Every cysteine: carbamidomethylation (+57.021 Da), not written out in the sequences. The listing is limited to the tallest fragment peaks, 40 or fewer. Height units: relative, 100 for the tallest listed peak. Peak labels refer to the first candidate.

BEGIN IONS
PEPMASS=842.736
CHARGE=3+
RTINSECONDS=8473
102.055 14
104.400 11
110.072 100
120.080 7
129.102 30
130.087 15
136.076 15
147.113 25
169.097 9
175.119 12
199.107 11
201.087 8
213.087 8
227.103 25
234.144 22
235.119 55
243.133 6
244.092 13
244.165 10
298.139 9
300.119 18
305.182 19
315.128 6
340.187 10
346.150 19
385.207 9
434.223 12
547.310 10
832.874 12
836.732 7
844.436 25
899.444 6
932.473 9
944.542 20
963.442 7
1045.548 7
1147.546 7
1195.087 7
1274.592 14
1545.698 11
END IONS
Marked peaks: 102.055 -> E immonium; 110.072 -> H immonium; 129.102 -> y1-H2O; 130.087 -> y1-NH3; 136.076 -> Y immonium; 147.113 -> y1; 169.097 -> int. PA; 199.107 -> int. PE-CO; 201.087 -> int. AE; 213.087 -> int. DP; 227.103 -> int. PE; 234.144 -> y2; 235.119 -> b2; 243.133 -> int. EI; 298.139 -> int. PAE; 305.182 -> y3; 340.187 -> int. PEI; 346.150 -> b3-H2O; 434.223 -> y4; 547.310 -> y5; 832.874 -> b14-H2O++; 836.732 -> precursor-H2O+++; 844.436 -> y8
Candidates: {"HPEIVAYRDLDEEDPAEIEASK": "90%"}
Modified residues: none; Chemical formula: C109H168N28O41; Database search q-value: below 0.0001; Stretches of unproven order: H1-P2, E3-D14, P15-E17

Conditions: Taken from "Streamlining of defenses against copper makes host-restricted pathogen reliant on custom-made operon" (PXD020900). The specimen is from Bordetella bronchiseptica. Experimental condition: material: cells; medium: Stainer-Scholte medium. The protease used was trypsin. Spectra were acquired on Q Exactive.